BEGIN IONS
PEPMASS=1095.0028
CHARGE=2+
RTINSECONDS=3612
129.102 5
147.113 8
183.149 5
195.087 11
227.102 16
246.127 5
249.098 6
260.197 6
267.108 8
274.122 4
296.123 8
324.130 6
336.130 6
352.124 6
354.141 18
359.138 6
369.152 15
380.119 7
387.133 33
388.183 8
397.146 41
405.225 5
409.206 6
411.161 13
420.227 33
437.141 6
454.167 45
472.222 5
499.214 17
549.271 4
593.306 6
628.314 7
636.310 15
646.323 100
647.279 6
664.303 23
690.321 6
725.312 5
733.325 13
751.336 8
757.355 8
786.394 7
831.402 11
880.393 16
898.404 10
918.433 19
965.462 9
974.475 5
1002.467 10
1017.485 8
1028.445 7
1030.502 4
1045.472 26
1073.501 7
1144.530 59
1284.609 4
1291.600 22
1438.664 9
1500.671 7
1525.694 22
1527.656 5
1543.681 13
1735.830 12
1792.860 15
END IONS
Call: (+43.01)-SEHGPISFFPESGQPEC(+57.02)LK
Confidence in the match: near certain, 99%
PTMs: carbamylation on the N-terminus and carbamidomethylation on C17 | Calculated monoisotopic mass: 2187.9895 Da | Mass error: +0.7 ppm | Explained intensity: 79% | Bonds covered: 14 of 18 | Protein: Zinc finger protein 512 (ZNF512, Q96ME7) | Position in protein: 308-326 | Species: Homo sapiens | Observed mass: 2187.991 Da
Fragment assignments:
129.102	y1-18
147.113	y1
195.087	internal-HG
227.102	internal-PE
246.127	internal-C(+57.02)L-28
249.098	internal-EH-18
260.197	y2
267.108	internal-EH
274.122	internal-C(+57.02)L
324.130	internal-EHG
369.152	a3
387.133	internal-PEC(+57.02)
397.146	b3
405.225	internal-HGPI
420.227	y3
454.167	b4
499.214	internal-PESGQ
549.271	y4
628.314	y5-18
636.310	a6
646.323	y5
664.303	b6
733.325	b7-18
751.336	b7
757.355	y6-17
831.402	y7
880.393	b8-18
898.404	b8
918.433	y8
965.462	y17^2+
1045.472	b9
1144.530	y10
1291.600	y11
1438.664	y12
1525.694	y13
1543.681	b14
1735.830	y15
1792.860	y16

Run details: Species: Homo sapiens. Sample conditions: clinical group: histologically normal; time: adult; material: CD4+ T cells; extract: basic reversed-phase peptide fractionation; method: basic reversed-phase fractionation, LTQ Orbitrap Elite; fraction: 08. Digested with trypsin. Fragmentation method: HCD.